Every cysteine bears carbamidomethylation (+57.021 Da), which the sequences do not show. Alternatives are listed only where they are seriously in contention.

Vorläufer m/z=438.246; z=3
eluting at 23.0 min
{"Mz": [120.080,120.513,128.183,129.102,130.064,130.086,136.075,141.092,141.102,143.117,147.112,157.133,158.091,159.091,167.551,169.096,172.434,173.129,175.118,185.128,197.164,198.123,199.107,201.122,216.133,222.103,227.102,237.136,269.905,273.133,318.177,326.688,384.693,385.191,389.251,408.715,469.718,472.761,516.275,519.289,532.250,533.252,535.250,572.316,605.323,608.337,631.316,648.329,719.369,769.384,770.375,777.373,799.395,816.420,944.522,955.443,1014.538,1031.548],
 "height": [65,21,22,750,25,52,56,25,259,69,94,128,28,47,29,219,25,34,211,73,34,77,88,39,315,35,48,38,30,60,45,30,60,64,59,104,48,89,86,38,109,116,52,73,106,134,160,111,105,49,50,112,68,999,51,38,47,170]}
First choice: PAISKPNSETIR (99%)
Elemental formula: C56H97N17O19 | Monoisotopic mass: 1311.7147 Da | Cleavages seen: 9 of 11 | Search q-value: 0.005 | Measured neutral mass: 1311.716 Da
Annotated peaks:
y1+: 175.118
y3+: 389.251
y5+: 605.323
y6+: 719.369
y7+: 816.420
y7++: 408.715
y8+: 944.522
y8++: 472.761
y9+: 1031.548
y9++: 516.275
y11++: 608.337
b2+: 169.096
y1-NH3+: 158.091
y7-NH3+: 799.395
a2+: 141.102
int(AI-CO): 157.133
int(IS-CO): 173.129
int(AI): 185.128
int(SK-H2O): 198.123
int(IS): 201.122
int(SK): 216.133

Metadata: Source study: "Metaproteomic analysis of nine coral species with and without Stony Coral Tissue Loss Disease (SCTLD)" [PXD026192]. Sample conditions: organism: Meandrina meandrites; material: coral nubbin (tissue with skeleton). enzyme=trypsin. Acquisition was done on Orbitrap Fusion Lumos.